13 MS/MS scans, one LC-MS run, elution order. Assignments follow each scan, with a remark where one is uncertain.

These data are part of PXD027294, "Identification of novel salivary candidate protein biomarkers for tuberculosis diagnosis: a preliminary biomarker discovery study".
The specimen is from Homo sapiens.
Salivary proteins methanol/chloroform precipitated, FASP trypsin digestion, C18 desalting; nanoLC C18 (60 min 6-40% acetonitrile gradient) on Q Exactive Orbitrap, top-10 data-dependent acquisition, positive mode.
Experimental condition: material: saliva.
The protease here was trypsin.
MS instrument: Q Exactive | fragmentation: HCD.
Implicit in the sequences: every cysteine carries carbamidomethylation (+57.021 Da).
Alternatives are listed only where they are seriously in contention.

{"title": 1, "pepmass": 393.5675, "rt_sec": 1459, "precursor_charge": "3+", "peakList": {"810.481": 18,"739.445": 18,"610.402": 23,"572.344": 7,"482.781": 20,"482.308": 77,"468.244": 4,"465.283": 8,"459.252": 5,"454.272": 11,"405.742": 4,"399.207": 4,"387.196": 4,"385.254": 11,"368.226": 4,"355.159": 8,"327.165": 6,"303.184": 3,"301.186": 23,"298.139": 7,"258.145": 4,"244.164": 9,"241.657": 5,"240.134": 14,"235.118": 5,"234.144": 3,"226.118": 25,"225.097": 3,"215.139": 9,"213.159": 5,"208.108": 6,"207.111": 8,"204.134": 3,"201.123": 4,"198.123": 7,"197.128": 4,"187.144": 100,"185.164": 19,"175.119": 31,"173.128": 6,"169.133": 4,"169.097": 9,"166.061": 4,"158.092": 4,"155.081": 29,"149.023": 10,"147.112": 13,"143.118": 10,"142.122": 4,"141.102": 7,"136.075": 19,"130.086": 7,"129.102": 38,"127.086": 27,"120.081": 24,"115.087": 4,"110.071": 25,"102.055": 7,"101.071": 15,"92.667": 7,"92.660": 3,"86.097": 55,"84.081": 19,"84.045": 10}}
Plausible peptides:
#1 TLGPAEKPPLR: almost certain, 99%
Ion assignments:
imm E-18: 84.045
imm K-17: 84.081
imm L/I: 86.097
imm E: 102.055
internal-GP-28: 127.086
internal-PA-28: 141.102
internal-GP: 155.081
y1-17: 158.092
internal-PA: 169.097
y1: 175.119
a2: 187.144
b2-18: 197.128
b2: 215.139
internal-GPA: 226.118
internal-EK-18: 240.134
y4^2: 241.657
a3: 244.164
internal-EK: 258.145
internal-PAE: 298.139
y8^3: 303.184
internal-GPAE: 355.159
y3-17: 368.226
y3: 385.254
y7^2: 405.742
y8^2: 454.272
y4-17: 465.283
y4: 482.308
y9^2: 482.781
y5: 610.402
y6: 739.445
y7: 810.481

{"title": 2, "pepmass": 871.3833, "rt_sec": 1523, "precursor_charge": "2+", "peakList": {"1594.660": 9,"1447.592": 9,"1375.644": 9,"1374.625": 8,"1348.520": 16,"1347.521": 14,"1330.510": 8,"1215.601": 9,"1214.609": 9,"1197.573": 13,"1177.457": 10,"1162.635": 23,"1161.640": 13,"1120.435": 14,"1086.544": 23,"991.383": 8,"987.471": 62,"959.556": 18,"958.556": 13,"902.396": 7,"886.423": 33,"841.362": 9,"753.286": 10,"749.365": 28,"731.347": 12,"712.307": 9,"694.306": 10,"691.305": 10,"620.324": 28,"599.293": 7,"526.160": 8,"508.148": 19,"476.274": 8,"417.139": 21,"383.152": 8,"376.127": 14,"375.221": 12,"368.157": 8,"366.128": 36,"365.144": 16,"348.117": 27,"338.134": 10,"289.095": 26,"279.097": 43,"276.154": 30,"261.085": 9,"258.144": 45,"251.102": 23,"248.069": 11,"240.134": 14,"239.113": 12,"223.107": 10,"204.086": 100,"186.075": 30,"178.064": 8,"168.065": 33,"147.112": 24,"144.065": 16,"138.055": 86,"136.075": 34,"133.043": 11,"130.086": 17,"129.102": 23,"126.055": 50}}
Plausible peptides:
#1 SYSCQVMHEGSTVEK: almost certain, 99%
Ion assignments:
y1-18: 129.102
y1-17: 130.086
imm C(cam): 133.043
imm Y: 136.075
y1: 147.112
a2: 223.107
b2: 251.102
y2-18: 258.144
y2: 276.154
b3: 338.134
y3: 375.221
internal-SCQ: 376.127
y4: 476.274
y6: 620.324
y12-17^2: 694.306
y7: 749.365
y8: 886.423

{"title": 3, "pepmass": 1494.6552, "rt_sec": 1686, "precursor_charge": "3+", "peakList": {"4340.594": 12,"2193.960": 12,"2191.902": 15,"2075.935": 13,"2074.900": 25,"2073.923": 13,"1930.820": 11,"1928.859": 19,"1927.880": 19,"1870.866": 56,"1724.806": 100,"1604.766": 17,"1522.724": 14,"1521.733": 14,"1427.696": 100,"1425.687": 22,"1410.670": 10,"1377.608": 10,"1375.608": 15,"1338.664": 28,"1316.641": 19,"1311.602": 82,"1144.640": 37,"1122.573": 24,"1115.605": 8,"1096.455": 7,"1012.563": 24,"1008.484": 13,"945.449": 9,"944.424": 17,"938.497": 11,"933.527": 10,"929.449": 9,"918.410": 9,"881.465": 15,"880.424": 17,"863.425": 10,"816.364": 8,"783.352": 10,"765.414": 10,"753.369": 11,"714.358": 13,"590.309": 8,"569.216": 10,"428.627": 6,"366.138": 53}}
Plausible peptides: unknown

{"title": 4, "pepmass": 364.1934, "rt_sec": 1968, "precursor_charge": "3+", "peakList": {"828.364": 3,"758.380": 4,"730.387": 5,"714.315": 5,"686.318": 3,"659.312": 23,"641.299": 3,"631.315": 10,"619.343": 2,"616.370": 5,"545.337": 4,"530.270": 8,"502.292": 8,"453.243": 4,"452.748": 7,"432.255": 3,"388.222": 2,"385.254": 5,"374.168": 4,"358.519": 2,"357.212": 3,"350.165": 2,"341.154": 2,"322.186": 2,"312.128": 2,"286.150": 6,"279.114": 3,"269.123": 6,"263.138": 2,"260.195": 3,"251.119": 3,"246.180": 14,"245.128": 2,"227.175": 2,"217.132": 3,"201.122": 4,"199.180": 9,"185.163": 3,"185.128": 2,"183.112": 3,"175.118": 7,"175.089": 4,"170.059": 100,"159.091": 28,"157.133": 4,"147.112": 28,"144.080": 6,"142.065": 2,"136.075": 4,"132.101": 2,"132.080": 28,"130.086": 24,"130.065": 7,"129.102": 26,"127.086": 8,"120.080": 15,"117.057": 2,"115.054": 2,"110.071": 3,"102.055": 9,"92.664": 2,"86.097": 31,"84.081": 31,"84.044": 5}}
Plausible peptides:
#1 WERPFEVK: almost certain, 99%
Ion assignments:
imm E-18: 84.044
imm K-17: 84.081
imm E: 102.055
imm F: 120.080
y1-18: 129.102
y1-17: 130.086
y1: 147.112
imm W: 159.091
y2: 246.180
b5-17^2: 350.165
y3-18: 357.212
precursor-17^3: 358.519
internal-PFE: 374.168
y6^2: 388.222
y7^2: 452.748
internal-ERPF: 530.270
y5: 619.343
b6-17: 828.364

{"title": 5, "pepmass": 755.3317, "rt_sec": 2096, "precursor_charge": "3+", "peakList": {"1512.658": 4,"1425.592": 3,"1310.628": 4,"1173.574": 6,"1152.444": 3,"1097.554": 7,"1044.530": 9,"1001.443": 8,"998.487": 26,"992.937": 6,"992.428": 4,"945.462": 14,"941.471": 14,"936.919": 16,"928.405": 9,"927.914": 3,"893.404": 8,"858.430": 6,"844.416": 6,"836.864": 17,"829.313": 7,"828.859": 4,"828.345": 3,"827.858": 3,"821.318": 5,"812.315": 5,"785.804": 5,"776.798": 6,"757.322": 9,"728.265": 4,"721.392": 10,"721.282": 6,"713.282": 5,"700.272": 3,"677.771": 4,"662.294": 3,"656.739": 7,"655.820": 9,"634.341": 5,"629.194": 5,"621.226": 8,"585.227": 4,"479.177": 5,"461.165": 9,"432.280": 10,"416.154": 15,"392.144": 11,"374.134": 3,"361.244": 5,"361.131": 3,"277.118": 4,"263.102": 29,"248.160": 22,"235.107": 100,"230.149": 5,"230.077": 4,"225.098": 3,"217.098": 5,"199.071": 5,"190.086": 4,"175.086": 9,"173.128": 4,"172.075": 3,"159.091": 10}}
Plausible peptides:
#1 DFESLCSDHEVSHSSDAITK: almost certain, 99%
Ion assignments:
internal-SH: 225.098
y2-18: 230.149
a2: 235.107
y2: 248.160
b2: 263.102
internal-FE: 277.118
y3: 361.244
b3-18: 374.134
b3: 392.144
y4: 432.280
b4-18: 461.165
b4: 479.177
y6: 634.341
y12^2: 655.820
b7-18: 821.318
y15-18^2: 827.858
y15-17^2: 828.345
y15^2: 836.864
y8: 858.430
y16^2: 893.404
y17-18^2: 927.914
y17-17^2: 928.405
y17^2: 936.919
y9: 945.462
y18-18^2: 992.428
y18-17^2: 992.937
y18^2: 1001.443
y10: 1044.530
y11: 1173.574
y12: 1310.628

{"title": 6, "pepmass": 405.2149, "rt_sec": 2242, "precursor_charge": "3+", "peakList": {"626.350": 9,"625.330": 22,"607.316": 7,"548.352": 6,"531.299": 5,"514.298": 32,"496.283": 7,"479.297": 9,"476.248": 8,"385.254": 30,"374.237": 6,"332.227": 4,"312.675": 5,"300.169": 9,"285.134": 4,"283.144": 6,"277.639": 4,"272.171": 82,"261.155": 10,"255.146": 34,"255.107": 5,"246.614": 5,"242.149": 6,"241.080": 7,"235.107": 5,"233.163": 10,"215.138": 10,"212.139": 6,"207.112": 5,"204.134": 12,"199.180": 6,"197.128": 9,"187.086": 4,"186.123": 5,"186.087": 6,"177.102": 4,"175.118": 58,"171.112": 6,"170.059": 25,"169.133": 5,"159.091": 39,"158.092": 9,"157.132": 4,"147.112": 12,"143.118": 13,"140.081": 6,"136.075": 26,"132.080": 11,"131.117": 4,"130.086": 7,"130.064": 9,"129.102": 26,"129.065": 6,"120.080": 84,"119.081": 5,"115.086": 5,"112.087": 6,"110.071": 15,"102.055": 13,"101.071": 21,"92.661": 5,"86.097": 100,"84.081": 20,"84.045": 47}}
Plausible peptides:
#1 WLQGSQELPR: almost certain, 99%
Ion assignments:
imm E-18: 84.045
imm L/I: 86.097
imm Q: 101.071
imm E: 102.055
imm R-17: 112.087
y1-17: 158.092
imm W: 159.091
y1: 175.118
internal-QG: 186.087
internal-LQ: 242.149
y2-17: 255.146
y2: 272.171
b2: 300.169
y5-18^2: 312.675
y3: 385.254
y4-18: 496.283
y4: 514.298
precursor^2: 607.316
y5-17: 625.330

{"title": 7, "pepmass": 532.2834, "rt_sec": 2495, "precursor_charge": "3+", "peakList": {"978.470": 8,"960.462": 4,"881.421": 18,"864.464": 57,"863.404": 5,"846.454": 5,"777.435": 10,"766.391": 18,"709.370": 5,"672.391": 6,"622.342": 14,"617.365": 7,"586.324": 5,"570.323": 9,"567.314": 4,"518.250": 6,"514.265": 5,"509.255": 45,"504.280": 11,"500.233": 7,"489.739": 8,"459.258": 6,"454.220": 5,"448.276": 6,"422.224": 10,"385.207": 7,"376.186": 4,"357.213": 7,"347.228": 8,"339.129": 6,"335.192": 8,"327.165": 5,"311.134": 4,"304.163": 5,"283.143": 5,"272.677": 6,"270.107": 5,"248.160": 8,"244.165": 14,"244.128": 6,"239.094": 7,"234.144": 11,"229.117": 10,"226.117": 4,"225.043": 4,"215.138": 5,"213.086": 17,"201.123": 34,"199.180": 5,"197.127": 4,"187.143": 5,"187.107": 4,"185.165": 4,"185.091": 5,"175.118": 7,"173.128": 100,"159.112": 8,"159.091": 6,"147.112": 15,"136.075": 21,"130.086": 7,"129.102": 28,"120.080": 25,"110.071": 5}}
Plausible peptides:
#1 IKDLFPDGSISSSTK: almost certain, 98%
Ion assignments:
imm F: 120.080
y1-18: 129.102
y1-17: 130.086
y1: 147.112
y2: 248.160
internal-PDG: 270.107
y3: 335.192
b3: 357.213
internal-DLF: 376.186
y4: 422.224
y10^2: 489.739
internal-KDLF: 504.280
y5: 509.255
b5: 617.365
y6: 622.342
y7: 709.370
y8: 766.391
y9-18: 863.404
y9: 881.421
y10-18: 960.462
y10: 978.470

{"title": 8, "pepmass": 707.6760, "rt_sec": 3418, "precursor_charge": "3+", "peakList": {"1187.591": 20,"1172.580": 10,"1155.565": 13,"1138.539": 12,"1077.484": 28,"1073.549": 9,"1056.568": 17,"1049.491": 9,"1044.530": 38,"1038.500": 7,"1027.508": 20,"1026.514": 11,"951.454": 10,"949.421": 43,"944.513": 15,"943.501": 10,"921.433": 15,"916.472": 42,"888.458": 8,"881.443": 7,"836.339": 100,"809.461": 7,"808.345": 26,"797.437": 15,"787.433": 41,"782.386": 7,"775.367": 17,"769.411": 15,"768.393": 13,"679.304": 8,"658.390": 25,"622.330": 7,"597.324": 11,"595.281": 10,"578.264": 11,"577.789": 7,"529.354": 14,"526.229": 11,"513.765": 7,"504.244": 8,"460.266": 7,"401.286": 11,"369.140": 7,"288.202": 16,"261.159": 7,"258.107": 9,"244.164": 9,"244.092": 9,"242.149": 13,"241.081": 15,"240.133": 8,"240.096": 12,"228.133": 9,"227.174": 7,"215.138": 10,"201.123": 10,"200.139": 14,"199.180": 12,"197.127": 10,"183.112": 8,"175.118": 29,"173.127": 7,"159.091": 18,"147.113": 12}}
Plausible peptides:
#1 YREEEELQQEEEQLLR: almost certain, 99%
Ion assignments:
y1: 175.118
internal-LL-28: 199.180
internal-LL: 227.174
internal-QE-18: 240.096
internal-LQ: 242.149
internal-QE: 258.107
y2: 288.202
y3: 401.286
y8-18^2: 513.765
y4: 529.354
y9-18^2: 577.789
b4: 578.264
y5: 658.390
y6-18: 769.411
y6: 787.433
a6: 808.345
b6: 836.339
y7: 916.472
a7: 921.433
b7: 949.421
y8-18: 1026.514
y8-17: 1027.508
y8: 1044.530
a8: 1049.491
b8: 1077.484
y9-17: 1155.565
y9: 1172.580

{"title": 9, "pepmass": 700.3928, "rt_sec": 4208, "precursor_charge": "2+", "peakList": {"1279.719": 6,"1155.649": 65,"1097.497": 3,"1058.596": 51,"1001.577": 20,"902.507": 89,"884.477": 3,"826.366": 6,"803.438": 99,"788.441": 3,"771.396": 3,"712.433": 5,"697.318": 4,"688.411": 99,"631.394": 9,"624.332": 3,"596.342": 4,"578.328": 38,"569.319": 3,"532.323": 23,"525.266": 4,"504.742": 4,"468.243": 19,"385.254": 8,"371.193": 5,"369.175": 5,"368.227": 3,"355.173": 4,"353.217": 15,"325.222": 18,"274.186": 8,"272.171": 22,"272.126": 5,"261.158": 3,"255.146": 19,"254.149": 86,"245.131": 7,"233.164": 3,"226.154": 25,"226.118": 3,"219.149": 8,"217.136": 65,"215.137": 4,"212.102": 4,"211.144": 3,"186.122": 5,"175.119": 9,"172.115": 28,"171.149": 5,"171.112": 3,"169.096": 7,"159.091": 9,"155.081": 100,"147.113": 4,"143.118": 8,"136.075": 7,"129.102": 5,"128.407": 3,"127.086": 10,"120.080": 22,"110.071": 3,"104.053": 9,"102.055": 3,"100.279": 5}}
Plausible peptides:
#1 MIPGVVDGVFLPR: almost certain, 99%
Ion assignments:
imm M: 104.053
imm F: 120.080
internal-PG-28: 127.086
internal-PG: 155.081
y1: 175.119
internal-IP: 211.144
a2: 217.136
internal-FL-28: 233.164
b2: 245.131
internal-PGV: 254.149
y2-17: 255.146
internal-FL: 261.158
internal-VDG: 272.126
y2: 272.171
internal-PGVV: 353.217
y3-17: 368.227
internal-GVVD: 371.193
y3: 385.254
internal-PGVVD: 468.243
internal-PGVVDG: 525.266
y4: 532.323
y11-18^2: 569.319
y11^2: 578.328
y5: 631.394
y6: 688.411
y7: 803.438
y8: 902.507
y9: 1001.577
y10: 1058.596
y11: 1155.649

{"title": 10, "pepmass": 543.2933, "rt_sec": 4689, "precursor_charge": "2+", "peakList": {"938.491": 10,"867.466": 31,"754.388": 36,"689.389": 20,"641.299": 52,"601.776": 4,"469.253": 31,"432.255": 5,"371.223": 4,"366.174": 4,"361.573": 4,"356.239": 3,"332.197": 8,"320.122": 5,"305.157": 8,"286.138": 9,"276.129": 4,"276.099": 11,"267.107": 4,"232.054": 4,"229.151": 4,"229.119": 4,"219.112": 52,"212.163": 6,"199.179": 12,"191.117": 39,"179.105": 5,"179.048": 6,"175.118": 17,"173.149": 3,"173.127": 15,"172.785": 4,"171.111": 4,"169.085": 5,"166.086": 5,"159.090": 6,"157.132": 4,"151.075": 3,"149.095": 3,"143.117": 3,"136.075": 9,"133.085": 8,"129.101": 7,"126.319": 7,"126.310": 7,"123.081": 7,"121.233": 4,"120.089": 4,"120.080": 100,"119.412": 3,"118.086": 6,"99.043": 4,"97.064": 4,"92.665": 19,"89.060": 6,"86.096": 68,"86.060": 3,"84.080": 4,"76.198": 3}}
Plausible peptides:
#1 FALLGDFFR: almost certain, 99%
Ion assignments:
imm L/I: 86.096
imm F: 120.080
internal-LG-28: 143.117
internal-LG: 171.111
y1: 175.118
a2: 191.117
b2: 219.112
internal-LGD: 286.138
y2-17: 305.157
internal-GDF: 320.122
b3: 332.197
y3: 469.253
y5: 641.299
y6: 754.388
y7: 867.466

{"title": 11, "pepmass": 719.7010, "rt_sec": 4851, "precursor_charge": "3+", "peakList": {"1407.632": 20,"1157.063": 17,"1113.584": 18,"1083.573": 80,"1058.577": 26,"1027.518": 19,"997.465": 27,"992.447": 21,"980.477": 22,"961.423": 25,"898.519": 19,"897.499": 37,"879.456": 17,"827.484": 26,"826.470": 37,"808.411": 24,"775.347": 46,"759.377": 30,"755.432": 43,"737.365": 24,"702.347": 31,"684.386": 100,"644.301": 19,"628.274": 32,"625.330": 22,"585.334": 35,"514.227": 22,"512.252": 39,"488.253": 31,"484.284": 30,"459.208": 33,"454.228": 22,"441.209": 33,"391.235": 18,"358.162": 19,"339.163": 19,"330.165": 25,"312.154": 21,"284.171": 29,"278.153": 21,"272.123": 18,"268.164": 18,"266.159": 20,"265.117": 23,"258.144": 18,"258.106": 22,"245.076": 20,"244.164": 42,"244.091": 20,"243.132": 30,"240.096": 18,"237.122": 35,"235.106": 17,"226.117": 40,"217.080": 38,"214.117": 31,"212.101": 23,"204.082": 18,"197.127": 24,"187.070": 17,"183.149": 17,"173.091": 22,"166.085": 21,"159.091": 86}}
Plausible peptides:
#1 MPDAVNFWLGEAAAVTSLHK: almost certain, 99%
Ion assignments:
imm W: 159.091
internal-AAA: 214.117
internal-GEA-18: 240.096
internal-GEA: 258.106
y2-18: 266.159
internal-EAA: 272.123
y2: 284.171
y4: 484.284
b5: 514.227
y5: 585.334
b6: 628.274
internal-PDAVNF: 644.301
y6: 684.386
y7: 755.432
b7: 775.347
y8: 826.470
y9: 897.499
b8: 961.423
b19-17^2: 997.465
y11: 1083.573
Probable co-eluting peptide: TDLEMQIESLNEELAYMK (3+, m/z 719.67): b2 217.080, y2 278.153, b3 330.165, b4 459.208, y4 512.252, y5 625.330

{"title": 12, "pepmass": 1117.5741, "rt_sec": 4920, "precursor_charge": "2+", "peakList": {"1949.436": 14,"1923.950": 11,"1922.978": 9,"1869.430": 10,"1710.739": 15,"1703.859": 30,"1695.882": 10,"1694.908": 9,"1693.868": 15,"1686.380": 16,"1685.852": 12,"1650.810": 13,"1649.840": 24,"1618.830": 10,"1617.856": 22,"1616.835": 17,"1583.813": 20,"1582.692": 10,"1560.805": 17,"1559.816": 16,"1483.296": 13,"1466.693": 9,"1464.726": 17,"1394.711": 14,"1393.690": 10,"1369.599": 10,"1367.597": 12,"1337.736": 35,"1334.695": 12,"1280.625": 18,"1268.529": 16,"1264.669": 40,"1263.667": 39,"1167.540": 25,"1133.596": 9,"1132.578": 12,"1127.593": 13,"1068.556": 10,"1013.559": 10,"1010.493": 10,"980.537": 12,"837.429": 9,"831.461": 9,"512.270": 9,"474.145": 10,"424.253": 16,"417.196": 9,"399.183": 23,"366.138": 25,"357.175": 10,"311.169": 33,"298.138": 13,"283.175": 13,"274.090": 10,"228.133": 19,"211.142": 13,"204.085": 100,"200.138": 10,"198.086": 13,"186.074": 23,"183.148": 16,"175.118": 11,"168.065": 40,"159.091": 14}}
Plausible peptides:
#1 TLPSWGQALLSQDFELLCR: highly likely, 90%
Ion assignments:
imm W: 159.091
y1: 175.118
y6: 837.429
y17^2: 1010.493
y9: 1167.540
b12-18: 1264.669
y10: 1280.625
y11: 1393.690
y12: 1464.726
y14: 1649.840
y16: 1922.978
Probable co-eluting peptide: DTVTISGPQAPVFEFVEQLR (2+, m/z 1117.08): b4 417.196, y10 1263.667, y11 1334.695, y13 1559.816, y14 1616.835, y15 1703.859

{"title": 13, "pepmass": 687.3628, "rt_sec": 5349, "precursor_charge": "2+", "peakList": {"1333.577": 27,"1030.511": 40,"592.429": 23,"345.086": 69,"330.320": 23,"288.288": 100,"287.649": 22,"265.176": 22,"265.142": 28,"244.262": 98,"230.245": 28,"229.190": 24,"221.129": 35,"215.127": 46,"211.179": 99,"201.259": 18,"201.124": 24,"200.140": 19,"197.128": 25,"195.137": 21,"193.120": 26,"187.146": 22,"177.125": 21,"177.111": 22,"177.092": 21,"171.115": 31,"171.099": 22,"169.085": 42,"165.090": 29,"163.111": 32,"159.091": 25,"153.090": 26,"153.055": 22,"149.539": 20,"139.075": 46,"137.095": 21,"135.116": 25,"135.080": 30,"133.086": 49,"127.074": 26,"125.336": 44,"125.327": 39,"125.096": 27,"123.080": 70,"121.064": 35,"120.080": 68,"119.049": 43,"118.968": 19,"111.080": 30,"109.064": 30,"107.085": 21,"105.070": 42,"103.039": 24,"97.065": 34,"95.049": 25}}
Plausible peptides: unknown